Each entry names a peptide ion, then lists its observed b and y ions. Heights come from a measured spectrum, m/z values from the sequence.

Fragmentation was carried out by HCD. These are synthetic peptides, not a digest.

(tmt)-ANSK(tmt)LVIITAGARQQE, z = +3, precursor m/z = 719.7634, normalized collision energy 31
148.060	3	y(1)
276.119	3	y(2)
301.207	9	b(1)
404.178	2	y(3)
415.250	4	b(2)
430.274	20	b(4) 2+
486.816	46	b(5) 2+
502.282	2	b(3)
536.350	100	b(6) 2+
560.279	2	y(4)
592.892	86	b(7) 2+
631.316	3	y(5)
649.434	46	b(8) 2+
688.337	16	y(6)
699.958	23	b(9) 2+
735.476	8	b(10) 2+
759.374	13	y(7)
763.987	8	b(11) 2+
799.506	5	b(12) 2+
828.504	1	y(13) 2+
860.422	22	y(8)
872.020	2	y(14) 2+
877.556	1	b(13) 2+
929.041	4	y(15) 2+
973.506	16	y(9)
1071.693	1	b(6)
1086.590	13	y(10)
1185.659	3	y(11)

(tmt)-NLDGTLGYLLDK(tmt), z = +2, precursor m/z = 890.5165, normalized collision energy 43
344.213	79	b(1)
376.276	100	y(1)
457.297	21	b(2)
491.303	21	y(2)
572.324	61	b(3)
604.387	15	y(3)
629.346	15	b(4)
717.471	10	y(4)
730.393	23	b(5)
843.477	9	b(6)
880.534	4	y(5)
900.499	20	b(7)
937.556	9	y(6)
1050.640	3	y(7)
1063.562	10	b(8)
1176.646	4	b(9)
1208.709	4	y(9)
1289.730	1	b(10)
1323.736	2	y(10)
1404.757	2	b(11)

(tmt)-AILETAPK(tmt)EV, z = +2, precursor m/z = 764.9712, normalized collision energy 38
301.207	80	b(1)
414.291	63	b(2)
527.375	32	b(3)
604.387	5	y(3)
641.910	14	b(8) 2+
656.418	40	b(4)
701.440	100	y(4)
706.432	13	b(9) 2+
757.466	34	b(5)
772.477	23	y(5)
828.503	31	b(6)
873.524	23	y(6)
1002.567	17	y(7)
1115.651	16	y(8)
1228.735	8	y(9)

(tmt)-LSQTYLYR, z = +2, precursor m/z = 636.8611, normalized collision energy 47
175.119	100	y(1)
338.182	18	y(2)
343.254	44	b(1)
430.286	36	b(2)
451.266	8	y(3)
558.345	61	b(3)
614.330	8	y(4)
659.393	54	b(4)
715.377	5	y(5)
822.456	13	b(5)
843.436	1	y(6)
930.468	7	y(7)
935.540	1	b(6)

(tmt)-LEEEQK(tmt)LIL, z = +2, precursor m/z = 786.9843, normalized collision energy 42
343.254	61	b(1)
472.297	63	b(2)
601.339	49	b(3)
608.353	100	b(6) 2+
664.895	41	b(7) 2+
715.528	17	y(4)
721.437	14	b(8) 2+
730.382	48	b(4)
843.586	9	y(5)
858.441	44	b(5)
972.629	7	y(6)
1101.672	6	y(7)
1230.714	8	y(8)

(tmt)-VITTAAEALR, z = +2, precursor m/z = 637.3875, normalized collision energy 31
175.119	82	y(1)
288.203	7	y(2)
329.239	100	b(1)
359.240	58	y(3)
442.323	44	b(2)
488.283	3	y(4)
543.370	15	b(3)
559.320	5	y(5)
630.357	16	y(6)
644.418	12	b(4)
715.455	19	b(5)
731.405	13	y(7)
786.492	21	b(6)
832.452	37	y(8)
915.535	39	b(7)
945.536	67	y(9)
986.572	28	b(8)
1099.656	13	b(9)

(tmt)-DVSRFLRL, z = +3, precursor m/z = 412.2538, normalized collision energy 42
132.102	4	y(1)
288.203	25	y(2)
344.203	48	b(4) 2+
345.197	100	b(1)
396.248	2	y(6) 2+
401.287	13	y(3)
417.737	8	b(5) 2+
444.266	27	b(2)
445.782	9	y(7) 2+
474.279	6	b(6) 2+
531.298	10	b(3)

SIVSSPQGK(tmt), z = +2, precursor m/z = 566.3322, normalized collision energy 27
201.123	36	b(2)
300.192	24	b(3)
329.708	80	y(4) 2+
373.224	15	y(5) 2+
376.276	13	y(1)
387.224	5	b(4)
416.740	6	y(6) 2+
433.297	18	y(2)
466.274	15	y(7) 2+
474.256	5	b(5)
561.356	6	y(3)
658.409	100	y(4)
745.441	17	y(5)
832.473	31	y(6)
931.541	7	y(7)